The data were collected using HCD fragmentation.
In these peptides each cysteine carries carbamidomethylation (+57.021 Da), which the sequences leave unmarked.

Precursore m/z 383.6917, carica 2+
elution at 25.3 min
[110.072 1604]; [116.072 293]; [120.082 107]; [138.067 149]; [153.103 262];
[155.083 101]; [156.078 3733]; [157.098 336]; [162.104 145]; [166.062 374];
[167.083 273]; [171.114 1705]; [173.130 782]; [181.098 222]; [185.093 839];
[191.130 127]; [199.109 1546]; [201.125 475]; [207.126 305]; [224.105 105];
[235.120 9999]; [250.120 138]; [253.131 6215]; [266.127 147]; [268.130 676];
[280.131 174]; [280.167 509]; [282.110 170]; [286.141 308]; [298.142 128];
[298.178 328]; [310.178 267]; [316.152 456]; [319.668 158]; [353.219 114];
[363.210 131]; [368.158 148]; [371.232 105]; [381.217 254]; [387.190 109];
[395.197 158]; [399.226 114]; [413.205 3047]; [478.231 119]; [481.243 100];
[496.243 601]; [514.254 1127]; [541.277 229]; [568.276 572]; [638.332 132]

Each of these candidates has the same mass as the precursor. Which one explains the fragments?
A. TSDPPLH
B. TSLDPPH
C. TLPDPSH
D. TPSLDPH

Answer: D (TPSLDPH). Counting the matched b and y ions gives 1 for A, 3 for B, 1 for C and 9 for D.

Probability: 95%
Peaks accounted for:
  235.120 y2-H2O
  253.131 y2
  156.078 y1
  413.205 int PSLD
  171.114 a2
  110.072 imm. H
  199.109 b2
  514.254 b5
  185.093 int PS
  173.130 int SL-CO
  268.130 b3-H2O
  496.243 b5-H2O
  568.276 y5
  280.167 int PSL-H2O
  201.125 int SL
  316.152 int SLD
  157.098 int PS-CO
  298.178 int PSL
  286.141 b3
  167.083 int PS-H2O
  381.217 b4-H2O
  181.098 b2-H2O
  138.067 y1-H2O
  368.158 y3
  298.142 int SLD-H2O
  399.226 b4
  371.232 a4
  481.243 y4